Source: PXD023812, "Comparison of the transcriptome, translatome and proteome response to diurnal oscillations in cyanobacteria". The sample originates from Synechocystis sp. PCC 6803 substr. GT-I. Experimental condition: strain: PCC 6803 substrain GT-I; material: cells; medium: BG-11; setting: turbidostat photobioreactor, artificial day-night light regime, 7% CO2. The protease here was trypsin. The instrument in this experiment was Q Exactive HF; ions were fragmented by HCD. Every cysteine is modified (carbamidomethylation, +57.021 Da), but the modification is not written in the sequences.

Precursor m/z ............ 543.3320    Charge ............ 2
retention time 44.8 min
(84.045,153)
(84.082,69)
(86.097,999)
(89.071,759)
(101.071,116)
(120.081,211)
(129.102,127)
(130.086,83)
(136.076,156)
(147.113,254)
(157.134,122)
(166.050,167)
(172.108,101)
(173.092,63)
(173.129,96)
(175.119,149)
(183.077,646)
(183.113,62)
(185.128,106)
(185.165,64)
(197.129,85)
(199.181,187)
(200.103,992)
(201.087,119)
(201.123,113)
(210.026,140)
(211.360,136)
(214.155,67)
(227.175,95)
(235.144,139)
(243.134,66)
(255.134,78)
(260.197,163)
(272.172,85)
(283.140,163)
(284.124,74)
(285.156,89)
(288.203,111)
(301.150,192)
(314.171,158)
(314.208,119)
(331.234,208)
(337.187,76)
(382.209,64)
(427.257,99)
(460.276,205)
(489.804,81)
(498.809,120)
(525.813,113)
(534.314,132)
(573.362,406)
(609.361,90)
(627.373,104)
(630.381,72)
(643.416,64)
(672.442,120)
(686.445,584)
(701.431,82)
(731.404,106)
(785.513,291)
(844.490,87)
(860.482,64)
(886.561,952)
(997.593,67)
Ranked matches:
1. AQTVLLEALK, secure
Mods: none
Calculated mass: 1084.6492 Da
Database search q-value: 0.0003
From protein: Slr1687 protein (slr1687, P74284)
Stretches of unproven order: A1-Q2
Annotation:
y1 147.11
y2 260.20
y3 331.23
y4 460.28
y5 573.36
y6 686.45
y7 785.51
y8 886.56
b2 200.10
b3 301.15
y1-H2O 129.10
y1-NH3 130.09
y3-NH3 314.21
y9-NH3 997.59
y9-H2O++ 498.81
b2-NH3 183.08
b3-H2O 283.14
b3-NH3 284.12
b4-H2O 382.21
b6-NH3 609.36
a2 172.11
internal-AL-CO 157.13
internal-EA-CO 173.09
internal-TV-CO 173.13
internal-TV-H2O 183.11
internal-AL 185.13
internal-LL-CO 199.18
internal-EA 201.09
internal-TV 201.12
internal-LL 227.18
internal-LE 243.13
internal-LEA 314.17
internal-LLEA 427.26
immonium E-H2O 84.05
immonium K-NH3 84.08
immonium L/I 86.10
immonium Q 101.07